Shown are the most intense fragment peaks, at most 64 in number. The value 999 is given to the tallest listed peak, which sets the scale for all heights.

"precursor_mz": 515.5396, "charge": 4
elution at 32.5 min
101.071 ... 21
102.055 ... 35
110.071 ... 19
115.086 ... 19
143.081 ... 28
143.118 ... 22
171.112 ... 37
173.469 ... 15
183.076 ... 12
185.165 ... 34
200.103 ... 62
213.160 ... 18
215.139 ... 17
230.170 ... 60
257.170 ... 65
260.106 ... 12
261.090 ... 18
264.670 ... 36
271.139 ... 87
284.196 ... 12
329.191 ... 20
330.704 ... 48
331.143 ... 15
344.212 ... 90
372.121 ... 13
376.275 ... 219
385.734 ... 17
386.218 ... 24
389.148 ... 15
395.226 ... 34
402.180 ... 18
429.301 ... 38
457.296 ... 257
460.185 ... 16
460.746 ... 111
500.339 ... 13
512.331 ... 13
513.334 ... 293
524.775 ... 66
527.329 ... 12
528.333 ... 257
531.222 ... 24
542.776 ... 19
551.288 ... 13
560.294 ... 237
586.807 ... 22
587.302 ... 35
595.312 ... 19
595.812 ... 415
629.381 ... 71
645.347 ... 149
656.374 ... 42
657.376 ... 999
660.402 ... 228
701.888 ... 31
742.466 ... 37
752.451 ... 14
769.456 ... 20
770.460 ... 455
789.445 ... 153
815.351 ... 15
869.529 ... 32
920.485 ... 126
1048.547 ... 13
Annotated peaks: y1 +K(+229.16) 376.28 | y2 +H 513.33 | y2++ 257.17 | y3 +F 660.40 | y3++ 330.70 | y4 +E 789.45 | y4++ 395.23 | y5 +M 920.49 | y5++ 460.75 | y6 +Q 1048.55 | y6++ 524.78 | y7++ +A 560.29 | y8++ +A 595.81 | y9++ +V 645.35 | y10++ +L 701.89 | b1 +(+229.16)-N 344.21 | b2 +L 457.30 | b3 +A 528.33 | b4 +E 657.38 | b5 +L 770.46 | b6 +V 869.53 | y4-H2O++ 386.22 | y7-H2O++ 551.29 | y8-H2O++ 586.81 | y8-NH3++ 587.30 | b5-H2O 752.45 | a2 429.30 | a3 500.34 | a4 629.38 | a5 742.47 | int. AA-CO 115.09 | int. AA 143.08 | int. VA-CO 143.12 | int. VA 171.11 | int. LV-CO 185.17 | int. AQ 200.10 | int. LV 213.16 | int. QM 260.11 | int. ME 261.09 | int. AAQ 271.14 | int. LVA 284.20 | int. AQM 331.14 | int. QME 389.15 | int. AAQM 402.18 | int. AQME 460.19 | imm Q 101.07 | imm E 102.06 | imm H 110.07 | tag ion 230.17
Proposed peptide: (+229.16)-NLAELVAAQMEFHK(+229.16), high
Modified residues: a TMT 6/10/11-plex tag on the N-terminus and a TMT 6/10/11-plex tag on K14 | Molecular formula: C87[13C]8H153N21[15N]2O25S | Explained intensity: 95% | Backbone bonds with an ion: 13 of 13 | Species: Chaetomium thermophilum | Residues whose order the peaks leave open: none

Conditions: The sample was sourced from Thermochaetoides thermophila. Recorded for this sample: strain: CGMCC 3.17990; material: mycelium; medium: CCM medium; time: 3 days growth; temperature: 30, 50 and 55 °C mixed in one TMT set; fraction: 15. Proteolysis was carried out with trypsin. How were the spectra acquired? On Q Exactive Plus, using HCD.